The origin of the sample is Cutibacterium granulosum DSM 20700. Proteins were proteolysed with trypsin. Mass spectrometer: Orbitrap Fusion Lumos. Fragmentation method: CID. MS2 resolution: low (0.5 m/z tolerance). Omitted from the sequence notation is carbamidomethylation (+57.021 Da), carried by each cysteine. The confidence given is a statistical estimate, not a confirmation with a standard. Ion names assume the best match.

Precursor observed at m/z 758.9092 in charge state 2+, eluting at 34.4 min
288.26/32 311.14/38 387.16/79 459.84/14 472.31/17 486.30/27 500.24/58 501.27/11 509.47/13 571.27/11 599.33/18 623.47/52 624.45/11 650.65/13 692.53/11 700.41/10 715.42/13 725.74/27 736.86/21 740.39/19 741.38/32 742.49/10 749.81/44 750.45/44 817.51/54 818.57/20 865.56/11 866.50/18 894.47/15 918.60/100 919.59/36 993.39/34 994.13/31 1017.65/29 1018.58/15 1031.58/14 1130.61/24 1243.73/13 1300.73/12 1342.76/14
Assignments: 486.30 y4, 623.47 y5 +H, 817.51 y7 +GH, 918.60 y8 +T, 459.84 y8++, 1017.65 y9 +V, 509.47 y9++, 387.16 b4, 500.24 b5 +L, 599.33 b6 +V, 700.41 b7 +T, 894.47 b9 +GH, 1031.58 b10 +H, 1130.61 b11 +V, 1342.76 b13 +IV, 1300.73 y12-H2O, 740.39 b8-NH3, 472.31 a5, 571.27 a6, 866.50 a9, 1243.73 b12 or y11-H2O, 749.81 parent-H2O++, 501.27 b5 isotope, 624.45 y5 isotope, 818.57 y7 isotope, 919.59 y8 isotope, 1018.58 y9 isotope
First choice: [Gln->pyro-Glu]-QSGMLVTGHHVIVR (prob. 0.99)
Modifications: cyclisation to pyroglutamate on the N-terminus; Chemical formula: C66H109N21O18S; Precursor mass error: +3.8 ppm; Matched intensity: 70%; Bonds covered: 8 of 13; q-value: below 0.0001